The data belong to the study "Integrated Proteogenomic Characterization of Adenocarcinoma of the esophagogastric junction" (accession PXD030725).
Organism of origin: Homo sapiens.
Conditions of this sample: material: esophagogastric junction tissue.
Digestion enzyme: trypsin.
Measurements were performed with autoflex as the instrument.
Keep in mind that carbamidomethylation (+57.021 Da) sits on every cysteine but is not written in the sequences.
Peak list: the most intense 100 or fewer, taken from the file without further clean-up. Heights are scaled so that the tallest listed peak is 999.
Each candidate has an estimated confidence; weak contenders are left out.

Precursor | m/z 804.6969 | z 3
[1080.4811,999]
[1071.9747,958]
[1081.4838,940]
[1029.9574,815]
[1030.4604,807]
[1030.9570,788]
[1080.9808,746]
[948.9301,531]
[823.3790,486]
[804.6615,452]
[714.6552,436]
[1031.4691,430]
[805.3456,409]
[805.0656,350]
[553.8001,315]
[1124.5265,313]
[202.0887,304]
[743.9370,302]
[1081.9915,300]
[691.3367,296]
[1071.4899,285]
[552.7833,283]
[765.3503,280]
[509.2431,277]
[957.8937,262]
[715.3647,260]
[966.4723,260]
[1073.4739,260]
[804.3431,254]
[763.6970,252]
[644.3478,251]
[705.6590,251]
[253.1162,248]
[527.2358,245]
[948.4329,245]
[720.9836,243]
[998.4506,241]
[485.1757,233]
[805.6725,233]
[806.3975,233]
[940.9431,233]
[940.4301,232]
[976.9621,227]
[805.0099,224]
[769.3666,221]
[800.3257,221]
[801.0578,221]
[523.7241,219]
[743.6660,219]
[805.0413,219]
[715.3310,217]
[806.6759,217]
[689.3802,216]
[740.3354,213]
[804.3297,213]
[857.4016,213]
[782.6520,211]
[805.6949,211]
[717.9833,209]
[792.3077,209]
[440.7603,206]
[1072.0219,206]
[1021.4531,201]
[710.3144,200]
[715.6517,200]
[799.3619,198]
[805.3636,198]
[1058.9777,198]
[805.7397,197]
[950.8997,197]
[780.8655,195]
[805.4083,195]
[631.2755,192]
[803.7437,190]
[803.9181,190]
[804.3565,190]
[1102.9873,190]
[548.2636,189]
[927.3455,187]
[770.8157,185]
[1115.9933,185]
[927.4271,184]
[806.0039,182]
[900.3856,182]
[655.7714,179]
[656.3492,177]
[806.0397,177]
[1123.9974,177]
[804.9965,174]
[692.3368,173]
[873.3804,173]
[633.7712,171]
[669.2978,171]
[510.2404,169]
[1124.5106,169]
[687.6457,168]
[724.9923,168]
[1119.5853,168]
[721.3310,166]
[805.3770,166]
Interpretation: EIQAMSQCHHPNIVSYYTSF (prob. 0.45)
Measured neutral mass: 2411.069 Da
Labelled peaks: 1080.4811 (b18^2), 1071.9747 (b18-NH3^2), 1081.4838 (b18^2 13C2), 1029.9574 (b17^2), 1030.4604 (b17^2 13C), 1030.9570 (b17^2 13C2), 1080.9808 (b18^2 13C), 948.9301 (b16^2 13C), 823.3790 (b14^2), 1081.9915 (b18^2 13C3), 253.1162 (y2), 948.4329 (b16^2), 1021.4531 (y17^2), 1123.9974 (b19^2)